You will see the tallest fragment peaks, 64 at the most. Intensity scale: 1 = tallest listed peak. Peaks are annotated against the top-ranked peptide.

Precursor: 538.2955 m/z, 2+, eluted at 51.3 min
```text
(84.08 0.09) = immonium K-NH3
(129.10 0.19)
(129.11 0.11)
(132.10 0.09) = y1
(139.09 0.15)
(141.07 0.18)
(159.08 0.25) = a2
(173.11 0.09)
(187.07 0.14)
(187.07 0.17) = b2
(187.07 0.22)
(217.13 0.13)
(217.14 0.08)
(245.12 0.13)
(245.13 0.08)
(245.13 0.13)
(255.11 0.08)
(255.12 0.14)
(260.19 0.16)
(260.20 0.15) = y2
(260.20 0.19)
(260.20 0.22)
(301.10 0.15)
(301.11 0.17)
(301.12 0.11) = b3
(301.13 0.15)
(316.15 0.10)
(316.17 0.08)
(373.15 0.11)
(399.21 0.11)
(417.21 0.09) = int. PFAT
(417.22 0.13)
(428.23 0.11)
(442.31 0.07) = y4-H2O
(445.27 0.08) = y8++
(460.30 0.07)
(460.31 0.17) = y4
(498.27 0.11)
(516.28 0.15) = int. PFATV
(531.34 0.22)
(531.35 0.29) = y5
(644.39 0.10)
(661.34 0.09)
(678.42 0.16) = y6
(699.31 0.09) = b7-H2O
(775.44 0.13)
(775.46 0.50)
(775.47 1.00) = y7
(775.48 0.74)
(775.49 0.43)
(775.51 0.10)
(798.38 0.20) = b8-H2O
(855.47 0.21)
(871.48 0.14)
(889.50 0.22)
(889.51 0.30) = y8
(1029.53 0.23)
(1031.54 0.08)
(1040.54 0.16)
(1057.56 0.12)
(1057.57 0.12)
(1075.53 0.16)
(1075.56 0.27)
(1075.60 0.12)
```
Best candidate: GENPFATVKL
Reliability: 99%
Elemental formula: C49H78N12O15
Calculated mass: 1074.5710 Da
Precursor error: +5.1 ppm
Share of listed intensity explained: 31%
Cleavages seen: 7 of 9
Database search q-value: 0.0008
Protein: BAR/IMD domain-containing adapter protein 2-like 1 (BAIAP2L1, Q9UHR4)
Protein positions: 488-497
Observed mass: 1074.576 Da

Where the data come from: The analysed material came from Homo sapiens. Sample conditions: strain: LCL 721.220; material: B-lymphoblast cell line; genotype: HLA-B*44:05 with tapasin; extract: MHC class I immunoaffinity purified peptides, acid eluted; fraction: 4. The peptides under study were measured in the absence of a protease digestion step. Mass spectrometer: TripleTOF 5600.